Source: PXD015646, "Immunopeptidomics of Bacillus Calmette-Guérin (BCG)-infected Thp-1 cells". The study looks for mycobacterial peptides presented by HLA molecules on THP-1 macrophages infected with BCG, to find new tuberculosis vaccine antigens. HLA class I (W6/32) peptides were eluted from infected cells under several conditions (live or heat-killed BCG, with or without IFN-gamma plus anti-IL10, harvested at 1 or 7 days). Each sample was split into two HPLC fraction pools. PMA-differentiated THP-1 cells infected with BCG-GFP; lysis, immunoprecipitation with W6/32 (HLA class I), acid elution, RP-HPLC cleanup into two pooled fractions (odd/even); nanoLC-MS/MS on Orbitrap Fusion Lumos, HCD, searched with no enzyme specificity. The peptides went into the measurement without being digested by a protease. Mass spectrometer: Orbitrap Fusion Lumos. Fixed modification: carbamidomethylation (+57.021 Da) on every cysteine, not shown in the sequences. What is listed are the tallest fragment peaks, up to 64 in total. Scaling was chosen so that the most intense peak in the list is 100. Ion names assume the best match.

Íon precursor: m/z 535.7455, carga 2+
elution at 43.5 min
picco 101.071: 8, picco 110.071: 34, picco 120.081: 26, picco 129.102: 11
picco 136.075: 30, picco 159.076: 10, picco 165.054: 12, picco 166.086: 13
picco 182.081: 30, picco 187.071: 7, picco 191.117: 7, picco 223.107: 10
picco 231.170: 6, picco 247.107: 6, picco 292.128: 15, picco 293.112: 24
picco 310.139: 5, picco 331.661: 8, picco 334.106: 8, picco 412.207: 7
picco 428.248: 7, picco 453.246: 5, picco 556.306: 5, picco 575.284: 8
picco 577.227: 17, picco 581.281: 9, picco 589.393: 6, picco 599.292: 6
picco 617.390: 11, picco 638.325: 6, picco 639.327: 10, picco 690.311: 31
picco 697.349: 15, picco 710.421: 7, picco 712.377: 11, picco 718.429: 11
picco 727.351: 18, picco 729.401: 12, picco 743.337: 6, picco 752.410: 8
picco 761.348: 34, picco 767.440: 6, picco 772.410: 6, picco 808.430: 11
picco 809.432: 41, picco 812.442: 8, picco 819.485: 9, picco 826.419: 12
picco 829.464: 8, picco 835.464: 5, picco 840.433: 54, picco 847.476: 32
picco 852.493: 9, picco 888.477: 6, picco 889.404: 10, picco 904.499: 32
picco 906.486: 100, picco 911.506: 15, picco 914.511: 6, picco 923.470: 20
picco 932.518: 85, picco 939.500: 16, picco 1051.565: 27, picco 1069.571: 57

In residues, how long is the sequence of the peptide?
9 residues in total.

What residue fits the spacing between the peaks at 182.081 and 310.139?
Measured gap 128.058 versus residue mass 128.059: a match to glutamine (Q).

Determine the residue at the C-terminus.
Tyrosine [Y].

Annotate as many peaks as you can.
  182.081 y1
  310.139 y2
  187.071 b2
  334.106 b3
  577.227 b5
  690.311 b6
  761.348 b7
  889.404 b8
  292.128 y2-H2O
  293.112 y2-NH3
  697.349 b7-CH4SO
  743.337 b7-H2O
  159.076 a2
  101.071 immonium Q
  136.075 immonium Y

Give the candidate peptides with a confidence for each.
DAM(+15.99)KDLAQY, very strong
Another precursor seems to contribute: FADKHIQVL/2 at m/z 535.80, with y2 231.170, b5 599.292, b6 712.377, b7 840.433, y7 852.493, b8 939.500